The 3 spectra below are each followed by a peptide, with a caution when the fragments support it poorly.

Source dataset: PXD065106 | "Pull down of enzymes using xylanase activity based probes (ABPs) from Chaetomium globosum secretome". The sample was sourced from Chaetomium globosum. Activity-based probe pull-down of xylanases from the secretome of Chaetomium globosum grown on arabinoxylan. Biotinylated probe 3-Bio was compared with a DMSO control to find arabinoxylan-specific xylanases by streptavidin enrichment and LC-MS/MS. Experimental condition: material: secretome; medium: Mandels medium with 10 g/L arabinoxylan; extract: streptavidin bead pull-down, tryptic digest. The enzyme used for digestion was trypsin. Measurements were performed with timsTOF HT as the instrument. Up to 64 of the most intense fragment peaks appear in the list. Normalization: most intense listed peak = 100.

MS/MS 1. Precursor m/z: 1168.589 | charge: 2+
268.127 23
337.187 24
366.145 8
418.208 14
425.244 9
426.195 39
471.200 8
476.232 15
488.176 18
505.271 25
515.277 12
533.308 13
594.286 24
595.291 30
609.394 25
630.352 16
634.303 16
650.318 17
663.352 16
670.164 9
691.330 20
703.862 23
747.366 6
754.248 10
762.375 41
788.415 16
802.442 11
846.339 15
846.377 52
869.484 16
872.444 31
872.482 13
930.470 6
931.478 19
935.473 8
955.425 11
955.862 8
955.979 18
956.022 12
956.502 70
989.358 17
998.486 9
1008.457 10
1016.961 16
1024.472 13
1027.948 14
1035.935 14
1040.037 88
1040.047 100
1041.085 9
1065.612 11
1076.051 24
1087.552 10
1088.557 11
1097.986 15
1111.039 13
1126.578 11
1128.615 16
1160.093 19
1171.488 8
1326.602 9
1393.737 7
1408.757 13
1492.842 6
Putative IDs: {"DAAPAPAPAPAPVPAPVPDGTAEEK": "fairly confident, 90%"}
Mods: none
Matched intensity: 36%
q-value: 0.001
From protein: threonine--tRNA ligase (CHGG_00402, Q2HHA2)
Position in protein: 520-544
Peak identities: 1040.04: y22^2+; 846.38: y8; 762.38: b9; 426.20: b5; 505.27: int(PAPAPA); 337.19: int(APAP); 594.29: b7; 703.86: y14^2+; 691.33: b8; 1160.09: precursor-NH3^2+; 955.98: y20^2+; 634.30: y6; 476.23: y4; 533.31: int(PAPAPV); 1024.47: y10-H2O; 1126.58: b13; 930.47: b11

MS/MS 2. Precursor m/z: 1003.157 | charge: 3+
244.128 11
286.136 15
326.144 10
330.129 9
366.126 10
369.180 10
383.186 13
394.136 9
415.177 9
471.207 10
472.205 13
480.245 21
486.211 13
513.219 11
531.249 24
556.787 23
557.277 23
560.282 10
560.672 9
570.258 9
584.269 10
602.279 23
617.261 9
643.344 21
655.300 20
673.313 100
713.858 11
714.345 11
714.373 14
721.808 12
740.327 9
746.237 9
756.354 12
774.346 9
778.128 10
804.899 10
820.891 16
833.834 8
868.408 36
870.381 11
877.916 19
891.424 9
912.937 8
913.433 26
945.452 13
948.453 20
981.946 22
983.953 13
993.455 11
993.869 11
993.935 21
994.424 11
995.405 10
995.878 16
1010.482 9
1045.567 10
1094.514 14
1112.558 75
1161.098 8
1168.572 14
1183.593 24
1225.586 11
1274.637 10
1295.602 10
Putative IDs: {"TDTAAAAAPAEAPAAETATAAAPATEAPAAEQK": "fairly confident, 90%"}
Mods: none
Matched intensity: 38%
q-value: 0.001
From protein: Uncharacterized protein (CHGG_08905, Q2GSZ9)
Position in protein: 59-91
Peak identities: 673.31: b8; 1112.56: y11; 531.25: b6; 1183.59: y12; 556.79: y11^2+; 602.28: b7; 643.34: y6; 655.30: b8-H2O; 714.37: y7; 244.13: int(TAA); 713.86: y15^2+; 584.27: b7-H2O; 1274.64: y28^2+; 369.18: int(APAE); 891.42: y19-NH3^2+

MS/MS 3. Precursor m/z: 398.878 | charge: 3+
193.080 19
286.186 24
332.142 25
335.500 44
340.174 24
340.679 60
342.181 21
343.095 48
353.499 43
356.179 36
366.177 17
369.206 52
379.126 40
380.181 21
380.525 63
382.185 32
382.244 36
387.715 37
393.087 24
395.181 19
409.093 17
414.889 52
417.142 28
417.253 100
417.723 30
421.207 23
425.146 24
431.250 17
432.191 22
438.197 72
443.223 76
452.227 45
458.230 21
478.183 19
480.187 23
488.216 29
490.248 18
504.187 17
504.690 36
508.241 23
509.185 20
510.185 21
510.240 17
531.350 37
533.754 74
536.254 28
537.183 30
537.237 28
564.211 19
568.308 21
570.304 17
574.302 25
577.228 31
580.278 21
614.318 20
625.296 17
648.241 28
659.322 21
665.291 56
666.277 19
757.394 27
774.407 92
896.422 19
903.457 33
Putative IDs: not identified